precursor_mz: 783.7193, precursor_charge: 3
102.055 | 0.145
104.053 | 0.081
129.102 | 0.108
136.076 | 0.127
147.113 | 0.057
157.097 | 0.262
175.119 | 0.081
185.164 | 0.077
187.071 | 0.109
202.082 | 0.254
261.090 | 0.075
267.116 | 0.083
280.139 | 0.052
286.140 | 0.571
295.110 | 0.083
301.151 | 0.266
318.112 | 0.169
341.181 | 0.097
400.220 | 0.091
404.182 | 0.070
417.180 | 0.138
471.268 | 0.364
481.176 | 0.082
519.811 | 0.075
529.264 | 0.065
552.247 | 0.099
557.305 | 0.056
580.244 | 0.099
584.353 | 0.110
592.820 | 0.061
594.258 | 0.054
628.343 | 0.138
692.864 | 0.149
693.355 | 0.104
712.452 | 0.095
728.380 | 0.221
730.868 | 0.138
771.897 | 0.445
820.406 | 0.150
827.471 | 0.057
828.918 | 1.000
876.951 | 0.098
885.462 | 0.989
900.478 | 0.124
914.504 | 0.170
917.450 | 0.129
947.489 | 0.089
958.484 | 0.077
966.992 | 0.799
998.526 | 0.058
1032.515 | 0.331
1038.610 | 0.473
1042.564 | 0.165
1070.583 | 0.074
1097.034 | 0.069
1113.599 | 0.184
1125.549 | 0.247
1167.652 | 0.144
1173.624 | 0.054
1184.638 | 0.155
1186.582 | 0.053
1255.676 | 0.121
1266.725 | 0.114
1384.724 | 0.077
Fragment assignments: 175.119 [y1 +R], 471.268 [y4 +PQA], 584.353 [y5 +L], 712.452 [y6 +K], 827.471 [y7 +D], 914.504 [y8 +S], 1042.564 [y9 +Q], 1113.599 [y10 +A], 557.305 [y10++], 1184.638 [y11 +A], 592.820 [y11++], 1255.676 [y12 +A], 628.343 [y12++], 1384.724 [y13 +E], 692.864 [y13++], 728.380 [y14++ +A], 771.897 [y15++ +S], 828.918 [y16++ +N], 885.462 [y17++ +L], 966.992 [y18++ +Y], 1032.515 [y19++ +M], 1097.034 [y20++ +E], 1125.549 [y21++ +G], 157.097 [b2 +VG], 286.140 [b3 +E], 417.180 [b4 +M], 580.244 [b5 +Y], 820.406 [y16-NH3++], 876.951 [y17-NH3++], 958.484 [y18-NH3++], 129.102 [a2], 552.247 [a5], 187.071 [GE internal], 261.090 [EM internal], 267.116 [MY-CO internal], 295.110 [MY internal], 318.112 [GEM internal], 481.176 [GEMY internal], 102.055 [imm E], 104.053 [imm M], 136.076 [imm Y]
Peptide matches:
  VGEMYLNSAEAAAQSDKLPQAR (prob. 0.99)
Modified residues: none; Theoretical neutral mass: 2348.1431 Da; Backbone bonds with an ion: 19 of 21; Order not shown by the fragments: P19-A21
Probable co-eluting peptide: SNVVEPGIFHQVIK (2+, m/z 783.94): 147.113 [y1], 202.082 [b2], 301.151 [b3], 400.220 [b4], 529.264 [b5], 1038.610 [y9], 1167.652 [y10], 1266.725 [y11]

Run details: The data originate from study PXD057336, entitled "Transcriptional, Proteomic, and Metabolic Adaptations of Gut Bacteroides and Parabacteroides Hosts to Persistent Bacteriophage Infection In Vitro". The peptides result from digestion with trypsin. Tandem mass spectra were obtained on Orbitrap Exploris 480 by means of HCD fragmentation.